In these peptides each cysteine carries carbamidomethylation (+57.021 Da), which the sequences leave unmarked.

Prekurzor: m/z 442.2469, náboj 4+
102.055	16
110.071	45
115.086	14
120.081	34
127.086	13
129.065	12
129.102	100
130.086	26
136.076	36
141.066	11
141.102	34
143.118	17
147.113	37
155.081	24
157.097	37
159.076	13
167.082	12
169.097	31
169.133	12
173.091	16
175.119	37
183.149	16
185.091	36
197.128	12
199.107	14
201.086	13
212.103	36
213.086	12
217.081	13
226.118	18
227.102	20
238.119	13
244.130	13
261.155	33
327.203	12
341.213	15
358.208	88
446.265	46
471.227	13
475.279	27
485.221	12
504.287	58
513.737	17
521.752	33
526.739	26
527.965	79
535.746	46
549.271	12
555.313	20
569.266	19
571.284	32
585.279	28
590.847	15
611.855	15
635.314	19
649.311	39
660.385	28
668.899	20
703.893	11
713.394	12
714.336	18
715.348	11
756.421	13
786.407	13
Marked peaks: y1 175.119; y3^3 130.086; y6^2 341.213; y12^2 668.899; y12^3 446.265; y13^3 475.279; y14^3 504.287; y15^3 527.965; b2 185.091; y10-17^2 555.313; y11-17^2 611.855; y12-17^2 660.385; y13-17^2 703.893; b2-18 167.082; b3-18 238.119; a2 157.097
Peptide call: SPASSPLTRSTPPVRGR
Match confidence: 90%
Elemental formula: C74H128N26O24; Calculated mass: 1764.9595 Da; Error: -0.6 ppm; Explained intensity: 29%; Cleavages seen: 7 of 16; Precursor neutral mass: 1764.958 Da; Residues whose order the peaks leave open: S1-P2, P6-T11, P12-V14, R15-G16

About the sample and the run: Recorded for this sample: run type: standard. Spectra were acquired by HCD fragmentation. Origin: chemical peptide synthesis.